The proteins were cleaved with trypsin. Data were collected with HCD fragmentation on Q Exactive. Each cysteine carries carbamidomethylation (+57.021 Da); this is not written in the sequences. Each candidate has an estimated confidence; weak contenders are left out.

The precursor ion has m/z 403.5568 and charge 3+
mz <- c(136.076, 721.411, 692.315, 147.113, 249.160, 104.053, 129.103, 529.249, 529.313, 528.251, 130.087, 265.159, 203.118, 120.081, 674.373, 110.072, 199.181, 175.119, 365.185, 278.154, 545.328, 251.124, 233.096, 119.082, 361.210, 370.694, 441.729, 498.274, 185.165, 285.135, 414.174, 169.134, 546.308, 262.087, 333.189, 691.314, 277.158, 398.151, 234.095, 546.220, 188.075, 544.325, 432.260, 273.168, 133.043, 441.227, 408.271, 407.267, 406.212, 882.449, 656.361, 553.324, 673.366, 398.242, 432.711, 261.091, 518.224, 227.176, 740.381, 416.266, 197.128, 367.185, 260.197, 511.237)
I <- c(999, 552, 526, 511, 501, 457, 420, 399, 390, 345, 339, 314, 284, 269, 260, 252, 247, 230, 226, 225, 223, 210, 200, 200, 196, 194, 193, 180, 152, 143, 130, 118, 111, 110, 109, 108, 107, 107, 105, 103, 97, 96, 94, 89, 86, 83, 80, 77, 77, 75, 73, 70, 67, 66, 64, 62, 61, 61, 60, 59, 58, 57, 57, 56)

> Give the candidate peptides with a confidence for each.
ILTCPAHLQR, 99%

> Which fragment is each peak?
110.07 [H immonium], 133.04 [C(cam) immonium], 175.12 [y1], 199.18 [a2], 227.18 [b2], 361.21 [y6^2+], 416.27 [y3], 432.71 [y7-NH3^2+], 441.23 [y7^2+], 553.32 [y4], 721.41 [y6]

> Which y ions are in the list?
y1, y3, y4, y6 and y7.

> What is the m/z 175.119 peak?
The peak at m/z 175.119 is the ion y1, which here means the last residue (R), charge 1+.